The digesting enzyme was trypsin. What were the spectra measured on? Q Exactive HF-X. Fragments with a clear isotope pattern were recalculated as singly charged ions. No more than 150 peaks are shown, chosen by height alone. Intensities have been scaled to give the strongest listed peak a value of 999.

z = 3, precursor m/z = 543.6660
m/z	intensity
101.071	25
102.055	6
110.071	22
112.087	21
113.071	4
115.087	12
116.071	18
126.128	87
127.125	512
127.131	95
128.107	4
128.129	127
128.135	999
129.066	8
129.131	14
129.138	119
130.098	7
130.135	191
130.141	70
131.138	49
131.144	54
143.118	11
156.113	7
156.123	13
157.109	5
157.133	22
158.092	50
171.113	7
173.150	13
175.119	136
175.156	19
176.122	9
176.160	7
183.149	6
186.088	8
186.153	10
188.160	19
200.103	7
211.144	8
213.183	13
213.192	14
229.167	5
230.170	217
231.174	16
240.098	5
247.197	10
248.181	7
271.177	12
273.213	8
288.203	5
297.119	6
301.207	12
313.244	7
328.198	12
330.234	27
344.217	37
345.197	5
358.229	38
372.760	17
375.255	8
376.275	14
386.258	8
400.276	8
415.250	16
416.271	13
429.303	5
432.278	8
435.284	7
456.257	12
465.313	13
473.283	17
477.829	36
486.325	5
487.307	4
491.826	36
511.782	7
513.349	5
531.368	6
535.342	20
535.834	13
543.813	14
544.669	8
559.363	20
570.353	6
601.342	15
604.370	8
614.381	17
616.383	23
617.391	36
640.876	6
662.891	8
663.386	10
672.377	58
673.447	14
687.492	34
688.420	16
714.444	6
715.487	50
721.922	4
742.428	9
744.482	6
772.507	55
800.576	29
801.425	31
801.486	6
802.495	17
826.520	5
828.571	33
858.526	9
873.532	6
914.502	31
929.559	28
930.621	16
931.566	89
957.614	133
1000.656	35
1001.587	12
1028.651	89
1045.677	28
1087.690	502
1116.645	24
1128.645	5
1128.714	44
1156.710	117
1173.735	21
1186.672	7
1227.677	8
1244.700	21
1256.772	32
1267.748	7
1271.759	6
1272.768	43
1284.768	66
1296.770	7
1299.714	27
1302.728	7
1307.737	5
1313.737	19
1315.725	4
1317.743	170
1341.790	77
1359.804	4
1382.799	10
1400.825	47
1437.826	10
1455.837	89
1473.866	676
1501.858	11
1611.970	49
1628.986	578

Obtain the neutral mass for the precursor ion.
1627.976 Da, obtained as 3 × (m/z − 1.00728).

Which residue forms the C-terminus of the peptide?
R (arginine).

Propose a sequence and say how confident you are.
1) (+229.16)-QK(+229.16)LEAQQGLR (prob. 99%)

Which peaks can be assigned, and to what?
- y1+, 175.119
- y2+, 288.203
- y4+, 473.283
- y5+, 601.342
- y6+, 672.377
- y7+, 801.425
- y8+, 914.502
- y9+, 1271.759
- b1+, 358.229
- b2+, 715.487
- b3+, 828.571
- b4+, 957.614
- b5+, 1028.651
- b6+, 1156.710
- b7+, 1284.768
- b8+, 1341.790
- y1-H2O+, 157.109
- y1-NH3+, 158.092
- y2-NH3+, 271.177
- y3-NH3+, 328.198
- y4-NH3+, 456.257
- b7-NH3+, 1267.748
- b8-NH3++, 662.891
- a1+, 330.234
- a2+, 687.492
- a3+, 800.576
- a5+, 1000.656
- a6+, 1128.714
- a7+, 1256.772
- prec+, 1628.986
- imm Q, 101.071
- imm E, 102.055
- imm R-NH3, 112.087
- intact tag, 230.170
- reporter ion, 126.128
- reporter ion, 127.125
- reporter ion, 127.131
- reporter ion, 128.129
- reporter ion, 128.135
- reporter ion, 129.131
- reporter ion, 129.138
- reporter ion, 130.135
- reporter ion, 130.141
- reporter ion, 131.138
- reporter ion, 131.144
- y1+ 13C, 176.122
- intact tag 13C, 231.174

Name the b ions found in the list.
b1, b2, b3, b4, b5, b6, b7 and b8.